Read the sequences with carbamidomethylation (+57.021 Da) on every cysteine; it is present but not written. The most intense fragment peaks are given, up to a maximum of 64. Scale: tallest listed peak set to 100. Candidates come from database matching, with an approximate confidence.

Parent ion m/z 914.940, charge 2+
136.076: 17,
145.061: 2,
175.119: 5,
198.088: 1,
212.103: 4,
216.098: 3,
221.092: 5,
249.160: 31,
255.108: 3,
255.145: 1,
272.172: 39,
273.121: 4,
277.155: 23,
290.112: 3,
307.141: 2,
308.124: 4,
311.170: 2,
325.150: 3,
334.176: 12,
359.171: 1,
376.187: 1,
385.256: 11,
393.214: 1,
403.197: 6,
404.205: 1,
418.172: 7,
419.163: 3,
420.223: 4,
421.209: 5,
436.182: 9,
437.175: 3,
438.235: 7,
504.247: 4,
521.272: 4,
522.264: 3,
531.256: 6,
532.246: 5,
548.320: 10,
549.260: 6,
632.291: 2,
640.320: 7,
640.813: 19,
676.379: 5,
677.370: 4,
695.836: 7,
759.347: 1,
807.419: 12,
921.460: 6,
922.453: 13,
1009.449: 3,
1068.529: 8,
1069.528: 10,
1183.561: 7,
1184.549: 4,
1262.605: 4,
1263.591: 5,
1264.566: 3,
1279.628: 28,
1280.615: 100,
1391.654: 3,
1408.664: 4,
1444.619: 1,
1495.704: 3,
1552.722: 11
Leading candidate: IYGSQPN[+0.9840]FNMQYIPR
Confidence in the match: 0.50
Other candidates: IYGSQPNFN[+0.9840]MQYIPR, 0.45
Same sequence; the site is what is uncertain.
Neutral mass: 1827.865 Da
Fragment ions, taking the likeliest candidate:
y1	175.12
y2	272.17
y3	385.26
y4	548.32
y5	676.38
y6	807.42
y7	921.46
y8	1068.53
y9	1183.56
y10	1280.62
y10^2	640.81
y11	1408.66
y12	1495.70
y13	1552.72
b2	277.16
b3	334.18
b4	421.21
b12	1444.62
y2-17	255.15
y10-17	1263.59
y10-17^2	632.29
y11-17	1391.65
b4-18	403.20
b5-18	531.26
b5-17	532.25
a2	249.16
a4	393.21
int(GS)	145.06
int(SQ-18)	198.09
int(SQ)	216.10
int(YG)	221.09
int(GSQ-18)	255.11
int(GSQ)	273.12
int(YGS-18)	290.11
int(YGS)	308.12
int(YGSQ)	436.18
Y immonium	136.08
y8 isotope	1069.53

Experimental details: Origin (species): Homo sapiens. Proteolysis: trypsin. The fragmentation method was HCD.